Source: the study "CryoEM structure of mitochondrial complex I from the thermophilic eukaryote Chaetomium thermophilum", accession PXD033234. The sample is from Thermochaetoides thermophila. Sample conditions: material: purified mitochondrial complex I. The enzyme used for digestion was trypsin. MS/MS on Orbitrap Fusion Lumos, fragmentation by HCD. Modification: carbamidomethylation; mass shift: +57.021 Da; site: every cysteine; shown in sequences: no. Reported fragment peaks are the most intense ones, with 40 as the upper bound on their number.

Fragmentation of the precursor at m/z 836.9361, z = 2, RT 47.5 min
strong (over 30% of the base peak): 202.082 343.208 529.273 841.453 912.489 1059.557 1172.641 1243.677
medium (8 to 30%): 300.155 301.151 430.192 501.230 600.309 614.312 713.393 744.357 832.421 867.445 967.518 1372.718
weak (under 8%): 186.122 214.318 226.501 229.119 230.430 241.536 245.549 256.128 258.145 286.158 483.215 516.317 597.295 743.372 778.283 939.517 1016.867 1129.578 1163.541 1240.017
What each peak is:
| m/z | ion |
|---|---|
| 343.208 | y3 |
| 529.273 | y5 |
| 600.309 | y6 |
| 713.393 | y7 |
| 841.453 | y8 |
| 912.489 | y9 |
| 1059.557 | y10 |
| 1172.641 | y11 |
| 1243.677 | y12 |
| 1372.718 | y13 |
| 202.082 | b2 |
| 301.151 | b3 |
| 430.192 | b4 |
| 501.230 | b5 |
| 614.312 | b6 |
| 832.421 | b8 |
| 483.215 | b5-18 |
| 743.372 | b7-18 |
| 744.357 | b7-17 |
| 229.119 | int. VE |
| 300.155 | int. VEA |
Putative peptide: SNVEALFAQIAGEPAR
How sure: almost certain
Formula: C73H117N21O24
Theoretical neutral mass: 1671.8580 Da
Error: -0.2 ppm
Bonds covered: 11 of 15
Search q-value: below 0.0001
Protein: Uncharacterized protein (CTHT_0022800, G0S4H1)
Precursor neutral mass: 1671.858 Da
Residues whose order the peaks leave open: S1-N2, G12-E13, P14-R16